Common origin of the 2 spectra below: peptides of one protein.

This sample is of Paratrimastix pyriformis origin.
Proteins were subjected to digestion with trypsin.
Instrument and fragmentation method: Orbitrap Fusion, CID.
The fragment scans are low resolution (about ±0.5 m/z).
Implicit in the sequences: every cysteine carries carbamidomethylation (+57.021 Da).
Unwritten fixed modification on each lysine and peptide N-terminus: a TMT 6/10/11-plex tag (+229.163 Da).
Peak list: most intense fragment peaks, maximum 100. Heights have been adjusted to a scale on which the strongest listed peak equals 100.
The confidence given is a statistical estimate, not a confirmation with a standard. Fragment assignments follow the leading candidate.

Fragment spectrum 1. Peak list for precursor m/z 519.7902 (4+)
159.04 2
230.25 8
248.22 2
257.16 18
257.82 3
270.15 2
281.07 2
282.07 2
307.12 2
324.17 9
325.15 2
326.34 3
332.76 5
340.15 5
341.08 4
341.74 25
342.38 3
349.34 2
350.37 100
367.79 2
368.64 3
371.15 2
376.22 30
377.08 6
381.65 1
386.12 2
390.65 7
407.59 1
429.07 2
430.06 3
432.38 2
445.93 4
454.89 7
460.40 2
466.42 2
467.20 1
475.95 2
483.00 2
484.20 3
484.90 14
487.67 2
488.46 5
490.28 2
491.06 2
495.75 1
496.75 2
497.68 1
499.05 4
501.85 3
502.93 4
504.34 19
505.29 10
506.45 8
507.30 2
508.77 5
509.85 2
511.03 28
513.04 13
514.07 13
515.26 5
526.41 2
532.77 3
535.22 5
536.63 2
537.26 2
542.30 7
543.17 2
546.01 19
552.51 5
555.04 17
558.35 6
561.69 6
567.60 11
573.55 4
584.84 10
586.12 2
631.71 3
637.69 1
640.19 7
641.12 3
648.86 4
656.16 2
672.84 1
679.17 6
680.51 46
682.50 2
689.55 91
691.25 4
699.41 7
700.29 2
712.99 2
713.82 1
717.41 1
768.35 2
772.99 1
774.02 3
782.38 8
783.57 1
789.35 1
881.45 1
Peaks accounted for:
376.22	y1
513.04	y2
257.16	y2^2
350.37	y3^2
484.90	y6^2
584.84	y8^2
542.30	b3
504.34	b7^2
555.04	b8^2
689.55	b11^2
546.01	b8-18^2
680.51	b11-18^2
567.60	b13^3 or y13-18^3
159.04	W immonium
377.08	y1 M+1
543.17	b3 M+1
First choice: QAIHTQVTPGDWHK (firm)

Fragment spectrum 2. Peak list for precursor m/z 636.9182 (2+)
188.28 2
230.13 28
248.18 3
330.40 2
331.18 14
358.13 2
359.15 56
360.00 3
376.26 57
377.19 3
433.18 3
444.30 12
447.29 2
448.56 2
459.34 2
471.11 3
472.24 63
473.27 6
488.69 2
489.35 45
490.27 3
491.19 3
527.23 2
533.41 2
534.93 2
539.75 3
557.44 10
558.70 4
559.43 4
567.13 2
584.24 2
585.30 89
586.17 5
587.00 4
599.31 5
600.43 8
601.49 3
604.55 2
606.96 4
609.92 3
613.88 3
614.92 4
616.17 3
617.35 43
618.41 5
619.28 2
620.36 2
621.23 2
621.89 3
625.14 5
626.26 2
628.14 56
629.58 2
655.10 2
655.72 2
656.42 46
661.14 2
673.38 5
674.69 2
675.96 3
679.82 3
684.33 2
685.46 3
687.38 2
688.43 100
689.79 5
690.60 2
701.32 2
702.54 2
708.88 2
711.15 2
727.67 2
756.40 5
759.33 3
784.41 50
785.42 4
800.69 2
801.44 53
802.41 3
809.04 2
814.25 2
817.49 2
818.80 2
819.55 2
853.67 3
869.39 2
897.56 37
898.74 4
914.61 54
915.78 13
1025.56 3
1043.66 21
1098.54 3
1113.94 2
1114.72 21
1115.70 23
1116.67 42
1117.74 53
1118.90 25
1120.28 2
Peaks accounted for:
376.26	y1
489.35	y2
617.35	y3
688.43	y4
801.44	y5
914.61	y6
359.15	b1
472.24	b2
585.30	b3
656.42	b4
784.41	b5
897.56	b6
600.43	y3-17
331.18	a1
444.30	a2
557.44	a3
756.40	a5
628.14	precursor-18^2
360.00	b1 M+1
377.19	y1 M+1
473.27	b2 M+1
490.27	y2 M+1
586.17	b3 M+1
601.49	y3-17 M+1
618.41	y3 M+1
785.42	b5 M+1
802.41	y5 M+1
898.74	b6 M+1
915.78	y6 M+1
First choice: ELLAQLK (firm)

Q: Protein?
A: Uncharacterized protein (PAPYR_9879, A0ABQ8UB17).

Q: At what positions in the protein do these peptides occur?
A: QAIHTQVTPGDWHK (278-291), ELLAQLK (856-862).

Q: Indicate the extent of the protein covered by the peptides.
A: 21 out of 867 residues (2%).